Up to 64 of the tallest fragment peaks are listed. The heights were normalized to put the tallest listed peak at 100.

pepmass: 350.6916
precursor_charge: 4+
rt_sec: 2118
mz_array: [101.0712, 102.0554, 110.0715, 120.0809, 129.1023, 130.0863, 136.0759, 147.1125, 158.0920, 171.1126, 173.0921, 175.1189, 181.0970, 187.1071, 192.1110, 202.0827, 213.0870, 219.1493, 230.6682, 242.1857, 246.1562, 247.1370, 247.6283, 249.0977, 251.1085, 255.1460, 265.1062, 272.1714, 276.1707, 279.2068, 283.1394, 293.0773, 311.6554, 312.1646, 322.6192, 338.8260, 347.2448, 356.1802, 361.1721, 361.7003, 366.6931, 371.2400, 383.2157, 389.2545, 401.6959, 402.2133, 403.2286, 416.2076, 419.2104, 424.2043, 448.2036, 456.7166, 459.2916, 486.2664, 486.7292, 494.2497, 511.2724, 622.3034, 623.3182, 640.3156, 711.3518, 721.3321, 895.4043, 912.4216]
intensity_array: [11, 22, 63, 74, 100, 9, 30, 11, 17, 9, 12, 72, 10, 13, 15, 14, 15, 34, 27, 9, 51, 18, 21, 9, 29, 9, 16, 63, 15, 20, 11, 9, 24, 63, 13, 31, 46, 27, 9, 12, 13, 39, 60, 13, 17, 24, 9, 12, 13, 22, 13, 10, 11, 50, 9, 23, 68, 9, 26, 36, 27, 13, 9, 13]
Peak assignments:
175.1189  y1
246.1562  y2
383.2157  y3
192.1110  y3(2+)
511.2724  y4
640.3156  y5
711.3518  y6
356.1802  y6(2+)
912.4216  y8
456.7166  y8(2+)
242.1857  b2
389.2545  b3
158.0920  y1-NH3
494.2497  y4-NH3
247.6283  y4-NH3(2+)
622.3034  y5-H2O
311.6554  y5-H2O(2+)
895.4043  y8-NH3
448.2036  y8-NH3(2+)
371.2400  b3-H2O
187.1071  internal-VS
202.0827  internal-SN
276.1707  internal-KF
101.0712  Q immonium
102.0554  E immonium
110.0715  H immonium
120.0809  F immonium
Suggested sequence: IKFVSNAEQHAR
Confidence: 0.99
Modified residues: none; Molecular formula: C61H98N20O18; Calculated mass: 1398.7368 Da; Precursor error: +0.4 ppm; Share of listed intensity explained: 48%; Bond coverage: 9 of 11; Protein: Uncharacterized protein (DPMN_026087, A0A9D4LSK1); Residues: 8-19; Order not shown by the fragments: I1-K2, S5-N6

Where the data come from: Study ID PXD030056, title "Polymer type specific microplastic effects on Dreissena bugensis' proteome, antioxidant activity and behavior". This sample is of Dreissena rostriformis bugensis origin. Sample conditions: material: digestive gland. Digestion: trypsin. The instrument used was Q Exactive HF-X.